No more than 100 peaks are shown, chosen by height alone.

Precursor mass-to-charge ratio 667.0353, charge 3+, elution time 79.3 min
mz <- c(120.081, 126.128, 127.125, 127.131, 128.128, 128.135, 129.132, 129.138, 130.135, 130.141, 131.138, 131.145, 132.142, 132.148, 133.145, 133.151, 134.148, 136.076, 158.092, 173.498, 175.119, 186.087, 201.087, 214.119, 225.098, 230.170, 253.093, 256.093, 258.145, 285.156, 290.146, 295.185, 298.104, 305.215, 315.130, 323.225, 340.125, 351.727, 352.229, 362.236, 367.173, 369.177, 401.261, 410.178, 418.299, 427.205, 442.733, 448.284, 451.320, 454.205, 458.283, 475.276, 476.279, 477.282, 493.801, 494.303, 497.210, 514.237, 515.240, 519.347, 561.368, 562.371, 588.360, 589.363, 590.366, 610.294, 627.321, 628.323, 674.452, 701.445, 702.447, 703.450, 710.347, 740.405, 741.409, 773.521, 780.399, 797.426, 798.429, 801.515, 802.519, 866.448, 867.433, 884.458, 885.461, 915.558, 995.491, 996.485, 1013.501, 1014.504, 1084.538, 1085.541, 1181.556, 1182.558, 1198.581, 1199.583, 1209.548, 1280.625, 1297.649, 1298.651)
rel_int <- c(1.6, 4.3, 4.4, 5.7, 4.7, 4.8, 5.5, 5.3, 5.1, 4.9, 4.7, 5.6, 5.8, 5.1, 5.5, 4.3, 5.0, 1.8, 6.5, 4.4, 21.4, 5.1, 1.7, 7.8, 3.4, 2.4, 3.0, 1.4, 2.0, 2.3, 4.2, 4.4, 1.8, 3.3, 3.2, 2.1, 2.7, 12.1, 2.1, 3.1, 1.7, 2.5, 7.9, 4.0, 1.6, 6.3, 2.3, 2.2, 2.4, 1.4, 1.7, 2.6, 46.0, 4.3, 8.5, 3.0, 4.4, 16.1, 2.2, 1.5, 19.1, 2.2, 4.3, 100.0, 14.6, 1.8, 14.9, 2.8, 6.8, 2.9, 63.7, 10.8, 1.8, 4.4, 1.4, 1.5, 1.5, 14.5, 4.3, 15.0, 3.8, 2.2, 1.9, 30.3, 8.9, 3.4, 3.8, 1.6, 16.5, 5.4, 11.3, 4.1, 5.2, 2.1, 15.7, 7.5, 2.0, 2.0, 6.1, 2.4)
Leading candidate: [TMTpro]-GNLLVNAESGLLSHDR, 0.99
Modifications: a TMTpro tag on the N-terminus
Theoretical neutral mass: 1998.0819 Da
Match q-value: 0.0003
Source protein: Synaptotagmin-11 (Syt11, O08835)
Location: 92-107
Protein's organism: Rattus norvegicus
Neutral mass: 1998.084 Da
Order taken from the database: none
Identified fragments:
ion	m/z
b3	589.363
b4	702.447
b2	476.279
y8	884.458
y1	175.119
a3	561.368
y9	1013.501
y4	514.237
y11	1198.581
b5	801.515
y5	627.321
b3 13C	590.366
y7	797.426
y10	1084.538
b4 13C	703.450
y8 13C	885.461
int VN	214.119
y11 13C	1199.583
a4	674.452
y1-NH3	158.092
y3	427.205
y12	1297.649
tag reporter	132.142
tag reporter	127.131
tag reporter	131.145
tag reporter	133.145
tag reporter	129.132
y9 13C	1014.504
tag reporter	129.138
y11-NH3	1181.556
tag reporter	130.135
tag reporter	132.148
int NA	186.087
tag reporter	134.148
tag reporter	130.141
tag reporter	128.135
tag reporter	128.128
tag reporter	131.138
tag reporter	127.125
y4-NH3	497.210
y6	740.405
tag reporter	126.128
y7 13C	798.429
b2 13C	477.282
tag reporter	133.151
y2	290.146
y10 13C	1085.541
y3-NH3	410.178
y9-H2O	995.491
b5 13C	802.519
b6	915.558
int SH	225.098
whole tag	305.215
int NAE	315.130
b1	362.236
int HD	253.093
y5 13C	628.323
int SHD	340.125
y12 13C	1298.651
y8++	442.733
int VNA	285.156
y4 13C	515.240
y8-H2O	866.448
a2	448.284
a3 13C	562.371
y11-NH3 13C	1182.558
int SGL	258.145
y12-NH3	1280.625
y8-NH3	867.433
y5-NH3	610.294
int AE	201.087
y9-H2O 13C	996.485
a5	773.521
y7-NH3	780.399
y6 13C	741.409

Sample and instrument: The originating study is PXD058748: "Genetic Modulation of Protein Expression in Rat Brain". This sample is of Rattus norvegicus origin. Proteolysis: trypsin. Instrument used: Orbitrap Fusion. Fragmentation used: HCD.